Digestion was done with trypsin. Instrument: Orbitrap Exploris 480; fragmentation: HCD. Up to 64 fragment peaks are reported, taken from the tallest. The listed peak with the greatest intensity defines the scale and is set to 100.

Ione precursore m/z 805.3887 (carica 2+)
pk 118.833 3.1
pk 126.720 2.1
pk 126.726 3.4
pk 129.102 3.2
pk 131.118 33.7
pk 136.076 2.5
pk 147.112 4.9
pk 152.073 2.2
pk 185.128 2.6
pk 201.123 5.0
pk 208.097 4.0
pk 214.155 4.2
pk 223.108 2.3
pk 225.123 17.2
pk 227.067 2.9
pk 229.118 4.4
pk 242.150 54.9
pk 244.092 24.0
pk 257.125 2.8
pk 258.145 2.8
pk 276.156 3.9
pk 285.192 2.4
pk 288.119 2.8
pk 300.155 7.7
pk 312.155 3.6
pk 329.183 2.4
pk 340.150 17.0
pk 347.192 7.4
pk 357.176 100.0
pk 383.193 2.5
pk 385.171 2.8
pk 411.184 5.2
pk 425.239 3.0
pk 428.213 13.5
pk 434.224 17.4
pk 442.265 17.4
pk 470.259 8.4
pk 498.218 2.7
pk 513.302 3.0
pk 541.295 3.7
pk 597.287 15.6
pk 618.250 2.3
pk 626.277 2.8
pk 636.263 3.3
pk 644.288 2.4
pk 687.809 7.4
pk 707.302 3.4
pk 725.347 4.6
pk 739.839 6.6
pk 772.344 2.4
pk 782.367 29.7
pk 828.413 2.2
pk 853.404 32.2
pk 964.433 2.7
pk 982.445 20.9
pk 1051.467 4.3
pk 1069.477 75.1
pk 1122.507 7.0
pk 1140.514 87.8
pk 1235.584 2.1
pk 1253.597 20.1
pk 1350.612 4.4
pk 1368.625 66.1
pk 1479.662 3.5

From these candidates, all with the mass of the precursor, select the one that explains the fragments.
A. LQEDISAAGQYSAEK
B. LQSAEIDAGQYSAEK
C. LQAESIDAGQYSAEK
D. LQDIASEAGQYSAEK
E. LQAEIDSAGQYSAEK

D
Matched b and y ion counts: 11 for A, 12 for B, 11 for C, 18 for D and 11 for E.

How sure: firm, 99%
Assigned peaks:
129.10 y1-H2O
136.08 imm(Y)
147.11 y1
185.13 internal-IA
201.12 internal-DI-CO
214.16 a2
225.12 b2-NH3
229.12 internal-DI
242.15 b2
244.09 internal-QD
257.13 internal-AGQ
258.15 y2-H2O
276.16 y2
288.12 internal-ASE
300.16 internal-DIA
329.18 a3
340.15 b3-NH3
347.19 y3
357.18 b3
428.21 internal-QDIA
434.22 y4
442.27 a4
470.26 b4
513.30 a5
541.30 b5
597.29 y5
725.35 y6
739.84 y14-H2O 2+
782.37 y7
828.41 b8
853.40 y8
964.43 y9-H2O
982.45 y9
1051.47 y10-H2O
1069.48 y10
1122.51 y11-H2O
1140.51 y11
1235.58 y12-H2O
1253.60 y12
1350.61 y13-H2O
1368.63 y13
1479.66 y14-NH3